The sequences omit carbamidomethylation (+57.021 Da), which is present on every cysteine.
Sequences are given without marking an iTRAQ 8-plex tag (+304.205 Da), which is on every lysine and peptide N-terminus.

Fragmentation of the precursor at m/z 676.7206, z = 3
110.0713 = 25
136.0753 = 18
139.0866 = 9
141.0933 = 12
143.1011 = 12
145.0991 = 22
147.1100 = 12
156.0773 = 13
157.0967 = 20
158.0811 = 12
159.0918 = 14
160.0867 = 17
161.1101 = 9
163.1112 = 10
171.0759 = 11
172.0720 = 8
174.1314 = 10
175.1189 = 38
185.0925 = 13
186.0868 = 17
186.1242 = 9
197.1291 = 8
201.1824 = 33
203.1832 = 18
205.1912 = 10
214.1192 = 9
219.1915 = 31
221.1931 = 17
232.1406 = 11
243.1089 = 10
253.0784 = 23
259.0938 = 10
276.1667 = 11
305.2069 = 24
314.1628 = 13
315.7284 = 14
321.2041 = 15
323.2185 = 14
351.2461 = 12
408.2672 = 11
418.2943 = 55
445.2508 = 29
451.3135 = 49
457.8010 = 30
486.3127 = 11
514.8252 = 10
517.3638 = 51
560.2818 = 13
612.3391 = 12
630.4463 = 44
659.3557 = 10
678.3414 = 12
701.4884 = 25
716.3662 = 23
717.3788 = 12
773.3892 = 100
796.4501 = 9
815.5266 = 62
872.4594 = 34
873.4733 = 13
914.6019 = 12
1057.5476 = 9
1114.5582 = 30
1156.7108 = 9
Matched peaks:
175.1189 → y1 +R
232.1406 → y2 +G
445.2508 → y4 +NV
560.2818 → y5 +D
659.3557 → y6 +V
716.3662 → y7 +G
773.3892 → y8 +G
872.4594 → y9 +V
1057.5476 → y12 +GGA
1114.5582 → y13 +G
418.2943 → b1 +L
517.3638 → b2 +V
630.4463 → b3 +I
701.4884 → b4 +A
815.5266 → b5 +N
914.6019 → b6 +V
1156.7108 → b10
157.0967 → int. VG
172.0720 → int. GGG
186.0868 → int. AN
186.1242 → int. NV-CO
214.1192 → int. NV
243.1089 → int. GGGA
ID: LVIANVGGGAVGGVDNVGR
Match confidence: confident
Modifications: only the fixed ones; Chemical formula: C80[13C]7H150N27[15N]O27; Monoisotopic mass: 2027.1430 Da; Share of listed intensity explained: 49%; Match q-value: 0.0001; Observed mass: 2027.140 Da; Cleavage: one end was not made by the enzyme; Order not shown by the fragments: G8-A10, N16-V17

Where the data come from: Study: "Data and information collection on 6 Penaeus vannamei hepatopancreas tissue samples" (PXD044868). Organism of origin: Penaeus vannamei. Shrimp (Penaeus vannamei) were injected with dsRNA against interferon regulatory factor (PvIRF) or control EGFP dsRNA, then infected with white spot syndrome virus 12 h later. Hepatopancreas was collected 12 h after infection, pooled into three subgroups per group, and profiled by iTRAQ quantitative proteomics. The sample: material: hepatopancreas; treatment: white spot syndrome virus infection; time: 12 h post infection. Digestion: trypsin. Data were collected on Q Exactive HF.